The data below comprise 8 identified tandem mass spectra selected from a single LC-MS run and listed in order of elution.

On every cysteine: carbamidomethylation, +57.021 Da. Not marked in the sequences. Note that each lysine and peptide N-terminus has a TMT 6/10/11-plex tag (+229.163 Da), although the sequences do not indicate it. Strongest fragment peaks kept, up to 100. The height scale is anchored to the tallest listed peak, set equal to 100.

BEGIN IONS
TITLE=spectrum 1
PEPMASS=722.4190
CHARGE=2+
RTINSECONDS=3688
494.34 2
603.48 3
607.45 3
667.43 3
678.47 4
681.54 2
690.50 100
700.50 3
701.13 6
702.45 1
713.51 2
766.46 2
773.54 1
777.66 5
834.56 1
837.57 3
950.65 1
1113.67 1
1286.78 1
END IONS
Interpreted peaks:
667.43: y4
837.57: y6 +AV
494.34: b2 +TY
607.45: b3 +L
678.47: b4 +A
777.66: b5 +V
834.56: b6 +G
713.51: precursor-H2O++
First choice: TYLAVGSM(ox)K
Certainty: 90%
Also possible: none close
Precursor mass error: +1.8 ppm
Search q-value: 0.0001

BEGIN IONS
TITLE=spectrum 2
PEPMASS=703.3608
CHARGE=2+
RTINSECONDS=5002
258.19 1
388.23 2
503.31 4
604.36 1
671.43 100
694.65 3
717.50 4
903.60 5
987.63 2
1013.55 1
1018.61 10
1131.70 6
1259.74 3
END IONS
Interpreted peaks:
1013.55: y8
987.63: b6
694.65: precursor-H2O++
First choice: YYAVNFPM(ox)R
Certainty: 90%
Also possible: none close
Precursor mass error: +0.5 ppm
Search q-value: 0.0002

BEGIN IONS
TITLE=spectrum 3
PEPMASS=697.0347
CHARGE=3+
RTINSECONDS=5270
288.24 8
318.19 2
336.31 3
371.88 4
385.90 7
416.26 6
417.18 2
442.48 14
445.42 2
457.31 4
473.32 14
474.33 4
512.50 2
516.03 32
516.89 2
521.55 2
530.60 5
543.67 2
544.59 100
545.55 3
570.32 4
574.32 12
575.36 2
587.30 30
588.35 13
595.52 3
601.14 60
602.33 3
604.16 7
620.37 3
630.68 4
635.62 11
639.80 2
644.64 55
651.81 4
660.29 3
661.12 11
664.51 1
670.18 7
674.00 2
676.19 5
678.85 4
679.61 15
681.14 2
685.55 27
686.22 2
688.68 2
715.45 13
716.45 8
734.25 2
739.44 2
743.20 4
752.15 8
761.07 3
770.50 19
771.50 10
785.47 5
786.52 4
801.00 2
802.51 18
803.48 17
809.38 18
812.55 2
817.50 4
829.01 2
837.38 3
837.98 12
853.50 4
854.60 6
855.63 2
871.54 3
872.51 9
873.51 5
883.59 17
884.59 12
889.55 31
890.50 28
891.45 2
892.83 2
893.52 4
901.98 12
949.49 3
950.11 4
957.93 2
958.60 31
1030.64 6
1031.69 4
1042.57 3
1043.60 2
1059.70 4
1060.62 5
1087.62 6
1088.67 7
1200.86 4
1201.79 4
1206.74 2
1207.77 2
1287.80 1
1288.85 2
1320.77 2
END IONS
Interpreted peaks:
288.24: y2 +LR
416.26: y3 +Q
473.32: y4 +G
587.30: y5 +N
715.45: y6 +Q
802.51: y7 +S
889.55: y8 +S
1059.70: y10 +GL
1206.74: y11 +M(ox)
574.32: b3 +TEN
770.50: b5 +PV
883.59: b6 +I
442.48: b6++
1030.64: b7 +M(ox)
516.03: b7++
1087.62: b8 +G
544.59: b8++
1200.86: b9 +L
601.14: b9++
1287.80: b10 +S
644.64: b10++
809.38: b13++ +SQN
570.32: y5-NH3
785.47: y7-NH3
872.51: y8-NH3
635.62: b10-H2O++
417.18: y3 13C
474.33: y4 13C
575.36: b3 13C
588.35: y5 13C
771.50: b5 13C
873.51: y8-NH3 13C
884.59: b6 13C
1031.69: b7 13C
1201.79: b9 13C
First choice: TENPVIM(ox)GLSSQNGQLR
Certainty: 99%
Also possible: none close
Precursor mass error: -0.7 ppm
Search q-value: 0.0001

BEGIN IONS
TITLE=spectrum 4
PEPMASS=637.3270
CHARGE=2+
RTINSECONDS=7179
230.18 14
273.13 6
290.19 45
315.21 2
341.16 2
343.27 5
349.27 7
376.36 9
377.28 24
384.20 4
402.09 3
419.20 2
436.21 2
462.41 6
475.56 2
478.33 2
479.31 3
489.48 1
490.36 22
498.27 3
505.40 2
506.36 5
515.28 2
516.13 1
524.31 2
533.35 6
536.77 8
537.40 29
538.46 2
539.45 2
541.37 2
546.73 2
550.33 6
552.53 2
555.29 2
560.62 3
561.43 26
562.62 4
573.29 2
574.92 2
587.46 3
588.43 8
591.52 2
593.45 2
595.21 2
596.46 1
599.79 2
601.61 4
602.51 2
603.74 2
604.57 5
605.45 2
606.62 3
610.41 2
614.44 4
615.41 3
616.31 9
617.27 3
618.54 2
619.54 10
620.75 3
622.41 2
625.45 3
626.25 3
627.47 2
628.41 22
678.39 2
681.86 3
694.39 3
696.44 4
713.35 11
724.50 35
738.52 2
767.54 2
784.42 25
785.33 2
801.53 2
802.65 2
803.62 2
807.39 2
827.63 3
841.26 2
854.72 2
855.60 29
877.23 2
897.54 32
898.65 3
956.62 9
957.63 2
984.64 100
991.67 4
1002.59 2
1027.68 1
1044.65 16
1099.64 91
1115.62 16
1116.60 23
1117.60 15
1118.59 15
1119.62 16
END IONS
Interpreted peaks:
290.19: y2 +DR
419.20: y3 +E
550.33: y4 +M
713.35: y5 +Y
784.42: y6 +A
897.54: y7 +L
377.28: b1 +F
490.36: b2 +L
561.43: b3 +A
724.50: b4 +Y
855.60: b5 +M
984.64: b6 +E
1099.64: b7 +D
273.13: y2-NH3
349.27: a1
462.41: a2
956.62: a6
628.41: precursor-H2O++
562.62: b3 13C
785.33: y6 13C
898.65: y7 13C
First choice: FLAYMEDR
Certainty: 99%
Also possible: none close
Precursor mass error: +1.5 ppm
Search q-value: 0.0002

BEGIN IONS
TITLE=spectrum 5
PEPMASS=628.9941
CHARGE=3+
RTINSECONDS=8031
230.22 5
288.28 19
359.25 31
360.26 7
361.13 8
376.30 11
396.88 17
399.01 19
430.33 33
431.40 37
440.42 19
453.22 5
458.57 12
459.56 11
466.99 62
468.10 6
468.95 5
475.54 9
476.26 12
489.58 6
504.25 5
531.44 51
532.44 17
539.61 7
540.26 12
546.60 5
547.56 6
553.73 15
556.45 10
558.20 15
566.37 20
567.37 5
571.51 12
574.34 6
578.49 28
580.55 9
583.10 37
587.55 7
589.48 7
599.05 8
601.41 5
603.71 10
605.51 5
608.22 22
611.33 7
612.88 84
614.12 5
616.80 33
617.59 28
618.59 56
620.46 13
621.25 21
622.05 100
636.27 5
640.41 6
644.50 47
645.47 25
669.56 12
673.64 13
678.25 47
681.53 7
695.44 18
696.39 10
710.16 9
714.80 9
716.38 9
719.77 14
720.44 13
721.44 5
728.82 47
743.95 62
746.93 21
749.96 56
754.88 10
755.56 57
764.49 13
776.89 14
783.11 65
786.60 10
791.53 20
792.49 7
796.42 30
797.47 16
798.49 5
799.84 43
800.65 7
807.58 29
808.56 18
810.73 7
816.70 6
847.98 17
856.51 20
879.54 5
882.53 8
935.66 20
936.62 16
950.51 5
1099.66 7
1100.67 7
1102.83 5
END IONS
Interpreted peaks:
288.28: y2 +LR
359.25: y3 +A
430.33: y4 +A
531.44: y5 +T
644.50: y6 +I
807.58: y7 +Y
935.66: y8 +Q
547.56: y10++ +SA
583.10: y11++ +A
574.34: b4
879.54: b7 +M(ox)AS
950.51: b8 +A
678.25: b11++ +QYI
728.82: b12++ +T
799.84: b14++ +AA
466.99: b8-H2O++
532.44: y5 13C
645.47: y6 13C
808.56: y7 13C
First choice: ASGEM(ox)ASAQYITAALR
Certainty: 90%
Also possible: none close
Precursor mass error: -0.5 ppm
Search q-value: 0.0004

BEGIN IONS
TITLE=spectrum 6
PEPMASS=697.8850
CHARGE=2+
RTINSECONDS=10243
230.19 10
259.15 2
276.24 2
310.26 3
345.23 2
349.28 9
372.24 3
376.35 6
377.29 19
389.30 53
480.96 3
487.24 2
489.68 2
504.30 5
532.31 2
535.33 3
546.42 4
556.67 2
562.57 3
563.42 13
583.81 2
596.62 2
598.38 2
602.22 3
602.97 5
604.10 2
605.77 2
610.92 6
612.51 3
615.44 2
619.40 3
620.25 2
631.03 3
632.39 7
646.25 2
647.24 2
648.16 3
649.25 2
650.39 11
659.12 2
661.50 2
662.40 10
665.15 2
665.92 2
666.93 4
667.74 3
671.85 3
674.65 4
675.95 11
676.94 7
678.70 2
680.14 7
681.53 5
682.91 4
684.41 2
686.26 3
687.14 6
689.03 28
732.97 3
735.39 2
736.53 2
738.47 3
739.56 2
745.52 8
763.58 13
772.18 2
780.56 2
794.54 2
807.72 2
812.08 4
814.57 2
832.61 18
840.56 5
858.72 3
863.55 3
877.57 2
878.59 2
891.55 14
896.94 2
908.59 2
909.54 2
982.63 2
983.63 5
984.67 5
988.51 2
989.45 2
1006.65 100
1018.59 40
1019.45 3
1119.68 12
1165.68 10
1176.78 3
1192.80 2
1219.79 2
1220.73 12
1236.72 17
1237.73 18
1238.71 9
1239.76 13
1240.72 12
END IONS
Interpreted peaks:
276.24: y2 +TR
389.30: y3 +L
504.30: y4 +D
832.61: y7 +SLQ
1018.59: y8 +W
377.29: b1 +F
563.42: b2 +W
650.39: b3 +S
763.58: b4 +L
891.55: b5 +Q
1006.65: b6 +D
1119.68: b7 +L
1220.73: b8 +T
814.57: y7-H2O
349.28: a1
535.33: a2
863.55: a5
689.03: precursor-H2O++
1019.45: y8 13C
First choice: FWSLQDLTR
Certainty: 99%
Also possible: none close
Precursor mass error: -0.2 ppm
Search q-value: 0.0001

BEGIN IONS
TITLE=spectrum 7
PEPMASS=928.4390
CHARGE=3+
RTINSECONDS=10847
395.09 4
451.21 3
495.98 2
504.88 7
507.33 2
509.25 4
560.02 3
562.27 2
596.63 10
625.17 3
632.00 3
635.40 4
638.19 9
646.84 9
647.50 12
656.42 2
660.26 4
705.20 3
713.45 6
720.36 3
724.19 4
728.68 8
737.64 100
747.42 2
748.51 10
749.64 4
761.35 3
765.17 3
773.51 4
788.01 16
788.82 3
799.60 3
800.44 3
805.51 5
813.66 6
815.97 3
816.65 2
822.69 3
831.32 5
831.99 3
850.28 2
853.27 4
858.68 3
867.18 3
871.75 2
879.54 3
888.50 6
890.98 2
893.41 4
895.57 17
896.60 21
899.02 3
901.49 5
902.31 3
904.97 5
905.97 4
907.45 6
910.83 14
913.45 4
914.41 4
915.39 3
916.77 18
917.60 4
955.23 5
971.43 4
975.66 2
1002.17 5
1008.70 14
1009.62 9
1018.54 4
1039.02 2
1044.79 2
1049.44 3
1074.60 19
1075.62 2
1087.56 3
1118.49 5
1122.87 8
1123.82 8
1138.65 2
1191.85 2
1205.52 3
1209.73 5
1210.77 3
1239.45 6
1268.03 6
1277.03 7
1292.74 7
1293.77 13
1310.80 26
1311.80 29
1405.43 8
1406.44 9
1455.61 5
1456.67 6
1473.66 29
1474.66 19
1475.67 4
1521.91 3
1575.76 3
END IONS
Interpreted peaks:
509.25: y5
656.42: y6 +M(ox)
713.45: y7 +G
800.44: y8 +S
1118.49: y12
1205.52: y13 +S
632.00: y14++ +G
1473.66: y17 +PGG
737.64: y17++
788.01: y18++ +T
888.50: y20++ +NS
1018.54: y22++ +FL
635.40: b3 +YIE
748.51: b4 +L
895.57: b5 +F
1008.70: b6 +L
1209.73: b8 +NS
1310.80: b9 +T
1521.91: b12 +PGG
1292.74: b9-H2O
1293.77: b9-NH3
749.64: b4 13C
1009.62: b6 13C
1210.77: b8 13C
1474.66: y17 13C
First choice: YIELFLNSTPGGGSGM(ox)GGSGM(ox)GGYGR
Certainty: 99%
Also possible: none close
Precursor mass error: +2.1 ppm
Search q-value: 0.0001

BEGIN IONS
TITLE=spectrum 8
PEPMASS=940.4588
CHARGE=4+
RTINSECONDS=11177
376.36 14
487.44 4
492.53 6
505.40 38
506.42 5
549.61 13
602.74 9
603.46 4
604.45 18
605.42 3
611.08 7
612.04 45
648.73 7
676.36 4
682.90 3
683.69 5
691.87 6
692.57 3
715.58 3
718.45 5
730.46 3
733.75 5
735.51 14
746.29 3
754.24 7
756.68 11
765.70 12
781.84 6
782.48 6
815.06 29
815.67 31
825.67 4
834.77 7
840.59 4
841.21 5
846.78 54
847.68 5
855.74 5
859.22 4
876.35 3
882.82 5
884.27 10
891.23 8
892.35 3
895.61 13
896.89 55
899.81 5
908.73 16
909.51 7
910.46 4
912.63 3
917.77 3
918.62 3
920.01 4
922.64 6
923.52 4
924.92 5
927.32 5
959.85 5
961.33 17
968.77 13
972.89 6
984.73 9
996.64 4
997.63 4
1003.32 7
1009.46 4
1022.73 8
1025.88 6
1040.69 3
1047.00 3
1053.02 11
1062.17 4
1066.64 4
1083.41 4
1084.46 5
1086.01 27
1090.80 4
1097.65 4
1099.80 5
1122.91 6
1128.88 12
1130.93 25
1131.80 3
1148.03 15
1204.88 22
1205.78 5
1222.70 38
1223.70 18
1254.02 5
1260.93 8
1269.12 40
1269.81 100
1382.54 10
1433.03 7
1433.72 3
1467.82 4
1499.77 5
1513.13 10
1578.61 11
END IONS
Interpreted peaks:
376.36: y1 +K
505.40: y2 +E
604.45: y3 +V
735.51: y4 +M
895.61: y5 +C
996.64: y6 +T
1222.70: y8 +PE
612.04: y8++
984.73: y15++
1097.65: b8
549.61: b8++
765.70: b12++
815.06: b13++ +V
896.89: b14++ +Y
968.77: b16++ +GS
1148.03: b19++ +NDE
1204.88: b20++ +N
1269.12: b21++ +E
1382.54: b23++ +PE
1513.13: b25++ +TC
1578.61: b26++ +M
487.44: y2-H2O
718.45: y4-NH3
756.68: b12-H2O++
506.42: y2 13C
605.42: y3 13C
1223.70: y8 13C
First choice: LTVHGFVNPTSFVYGSNDENEPETCMVEK
Certainty: 99%
Also possible: none close
Precursor mass error: +1.4 ppm
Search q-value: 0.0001

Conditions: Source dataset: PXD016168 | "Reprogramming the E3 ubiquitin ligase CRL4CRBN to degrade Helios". The biological source of the sample is Homo sapiens. Protease: trypsin. Measured on Orbitrap Fusion Lumos (CID). Low-resolution MS/MS; allow 0.5 m/z on fragment masses.